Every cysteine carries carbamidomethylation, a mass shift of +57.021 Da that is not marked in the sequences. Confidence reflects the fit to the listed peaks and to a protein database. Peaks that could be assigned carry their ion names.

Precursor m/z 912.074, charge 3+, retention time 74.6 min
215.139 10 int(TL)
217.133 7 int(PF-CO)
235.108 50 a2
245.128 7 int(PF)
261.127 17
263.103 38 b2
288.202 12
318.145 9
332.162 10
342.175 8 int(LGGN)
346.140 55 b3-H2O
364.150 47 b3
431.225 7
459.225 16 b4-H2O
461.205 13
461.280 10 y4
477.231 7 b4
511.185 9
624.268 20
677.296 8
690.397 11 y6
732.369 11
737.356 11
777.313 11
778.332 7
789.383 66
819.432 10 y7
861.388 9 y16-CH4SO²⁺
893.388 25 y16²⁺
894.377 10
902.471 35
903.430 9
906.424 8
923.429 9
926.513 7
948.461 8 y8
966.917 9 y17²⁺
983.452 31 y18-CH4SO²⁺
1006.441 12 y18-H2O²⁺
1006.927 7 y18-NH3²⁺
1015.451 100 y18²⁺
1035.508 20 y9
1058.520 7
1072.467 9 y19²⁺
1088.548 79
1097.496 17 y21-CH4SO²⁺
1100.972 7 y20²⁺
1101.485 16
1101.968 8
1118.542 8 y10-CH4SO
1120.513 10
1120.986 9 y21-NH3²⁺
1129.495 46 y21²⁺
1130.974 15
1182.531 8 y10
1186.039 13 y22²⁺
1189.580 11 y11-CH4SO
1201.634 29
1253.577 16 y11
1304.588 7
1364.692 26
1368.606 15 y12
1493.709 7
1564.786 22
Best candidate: DFTLGGNPFGSSWDAM(+15.99)SEETQASKR
ID confidence: high
Mods: oxidation on M16 | Elemental formula: C116H172N32O43S | Matched intensity: 56% | Backbone bonds with an ion: 16 of 24 | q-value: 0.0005 | Precursor neutral mass: 2733.200 Da | Residues the ladder does not order: D1-F2, G10-W13, T20-Q21, A22-R25

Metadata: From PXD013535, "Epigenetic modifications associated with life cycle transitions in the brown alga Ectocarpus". Sample organism: Ectocarpus siliculosus. Sample conditions: strain: Ec32; material: histones from isolated nuclei; extract: acid-extracted histones, SDS-PAGE gel band, protease digest. enzyme=trypsin. Fragmentation: HCD; instrument: Q Exactive HF-X.